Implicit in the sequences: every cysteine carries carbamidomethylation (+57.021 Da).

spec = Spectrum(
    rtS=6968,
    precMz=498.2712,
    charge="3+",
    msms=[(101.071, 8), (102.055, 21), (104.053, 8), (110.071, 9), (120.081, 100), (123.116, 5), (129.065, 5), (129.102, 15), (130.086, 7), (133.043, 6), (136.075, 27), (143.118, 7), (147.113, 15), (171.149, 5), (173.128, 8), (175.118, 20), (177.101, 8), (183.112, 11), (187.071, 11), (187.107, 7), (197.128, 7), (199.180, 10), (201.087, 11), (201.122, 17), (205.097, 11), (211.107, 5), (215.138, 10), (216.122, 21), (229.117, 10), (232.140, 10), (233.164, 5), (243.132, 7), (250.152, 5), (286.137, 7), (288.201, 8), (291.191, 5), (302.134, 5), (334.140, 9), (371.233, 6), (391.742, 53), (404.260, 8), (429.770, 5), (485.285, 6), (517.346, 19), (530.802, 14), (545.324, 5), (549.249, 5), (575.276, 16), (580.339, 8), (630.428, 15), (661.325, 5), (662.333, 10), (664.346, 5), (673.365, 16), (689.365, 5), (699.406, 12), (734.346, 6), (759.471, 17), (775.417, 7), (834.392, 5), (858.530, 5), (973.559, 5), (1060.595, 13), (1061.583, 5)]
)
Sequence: FGEVSDVEIITRK (0.99)
Elemental formula: C66H109N17O22
Calculated mass: 1491.7933 Da
Intensity explained: 45%
Cleavages seen: 11 of 12
Taxon: Homo sapiens
Order not shown by the fragments: T11-R12
Annotation:
  147.113 y1
  404.260 y3
  517.346 y4
  630.428 y5
  759.471 y6
  858.530 y7
  429.770 y7(2+)
  973.559 y8
  1060.595 y9
  530.802 y9(2+)
  580.339 y10(2+)
  673.365 y12(2+)
  205.097 b2
  334.140 b3
  734.346 b7
  129.102 y1-H2O
  130.086 y1-NH3
  371.233 y6-H2O(2+)
  177.101 a2
  286.137 GEV internal
  302.134 VSD internal
  102.055 imm. E
  120.081 imm. F

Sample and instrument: Sample origin: Homo sapiens. The sample: material: colorectal tissue, microdissected cells (FFPE); clinical group: cancer. Peptides were generated by digestion with trypsin. Fragmentation by HCD.